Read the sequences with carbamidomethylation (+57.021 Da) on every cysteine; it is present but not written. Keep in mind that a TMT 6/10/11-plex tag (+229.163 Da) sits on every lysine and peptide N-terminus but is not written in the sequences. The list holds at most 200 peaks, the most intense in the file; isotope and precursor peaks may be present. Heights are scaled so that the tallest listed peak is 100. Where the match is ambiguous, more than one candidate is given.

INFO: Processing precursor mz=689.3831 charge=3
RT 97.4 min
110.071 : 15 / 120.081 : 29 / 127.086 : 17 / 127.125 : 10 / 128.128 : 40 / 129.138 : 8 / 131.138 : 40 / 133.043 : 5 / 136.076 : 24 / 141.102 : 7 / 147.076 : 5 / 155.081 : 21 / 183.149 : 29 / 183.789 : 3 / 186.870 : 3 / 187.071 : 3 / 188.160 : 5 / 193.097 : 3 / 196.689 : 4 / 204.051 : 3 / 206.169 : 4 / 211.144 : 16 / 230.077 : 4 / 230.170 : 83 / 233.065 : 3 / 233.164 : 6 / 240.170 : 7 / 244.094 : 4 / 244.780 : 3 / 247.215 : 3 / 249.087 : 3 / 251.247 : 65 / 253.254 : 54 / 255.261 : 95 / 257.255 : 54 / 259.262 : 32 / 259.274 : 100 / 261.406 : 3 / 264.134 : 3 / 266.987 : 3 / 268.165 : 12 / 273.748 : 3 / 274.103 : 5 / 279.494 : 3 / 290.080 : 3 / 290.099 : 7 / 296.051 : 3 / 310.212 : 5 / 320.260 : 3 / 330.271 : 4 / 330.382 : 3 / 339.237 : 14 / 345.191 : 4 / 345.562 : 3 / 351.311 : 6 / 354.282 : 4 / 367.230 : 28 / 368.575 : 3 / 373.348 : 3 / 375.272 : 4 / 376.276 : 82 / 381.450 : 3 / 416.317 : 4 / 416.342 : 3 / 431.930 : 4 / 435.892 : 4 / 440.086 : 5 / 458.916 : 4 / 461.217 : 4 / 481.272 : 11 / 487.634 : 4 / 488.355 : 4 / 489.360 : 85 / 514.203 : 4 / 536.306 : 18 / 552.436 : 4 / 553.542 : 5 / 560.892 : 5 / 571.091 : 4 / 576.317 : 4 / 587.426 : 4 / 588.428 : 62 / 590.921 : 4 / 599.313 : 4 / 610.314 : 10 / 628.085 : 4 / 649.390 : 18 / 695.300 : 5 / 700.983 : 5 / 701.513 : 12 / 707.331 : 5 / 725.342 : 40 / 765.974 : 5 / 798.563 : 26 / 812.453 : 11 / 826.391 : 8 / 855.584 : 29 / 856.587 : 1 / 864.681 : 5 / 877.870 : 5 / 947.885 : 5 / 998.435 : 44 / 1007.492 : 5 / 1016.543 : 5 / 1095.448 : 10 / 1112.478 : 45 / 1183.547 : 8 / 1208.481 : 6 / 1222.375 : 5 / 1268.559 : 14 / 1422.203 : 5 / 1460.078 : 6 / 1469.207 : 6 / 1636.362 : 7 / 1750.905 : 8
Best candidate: HNEDTGDNVGPLVLK
Certainty: near certain
Modifications: only the fixed ones
Molecular formula: C84[13C]8H150N22[15N]2O29
Calculated monoisotopic mass: 2065.1210 Da
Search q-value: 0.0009
Matched peaks: imm H (110.071); tag reporter (127.125); tag reporter (128.128); tag reporter (129.138); tag reporter (131.138); whole tag (230.170); int(GPL) (268.165); int(DTG) (274.103); int(PLV) (310.212); a1 (339.237); b1 (367.230); y1 (376.276); b2 (481.272); y2 (489.360); y3 (588.428); b3 (610.314); y4 (701.513); b4-H2O (707.331); b4 (725.342); y5 (798.563); b5 (826.391); y6 (855.584); y6 isotope (856.587); b7 (998.435); b8-NH3 (1095.448); b8 (1112.478); b10 (1268.559)

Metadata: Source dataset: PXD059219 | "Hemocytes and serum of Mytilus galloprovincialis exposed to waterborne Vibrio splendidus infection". The sample was taken from Mytilus galloprovincialis. The sample: run type: fraction series; material: hemocytes; tmt mix: 5 control and 5 Vibrio splendidus infected pools; fraction: high pH fraction 4. The digest was prepared with trypsin. Source instrument: LTQ Orbitrap Elite.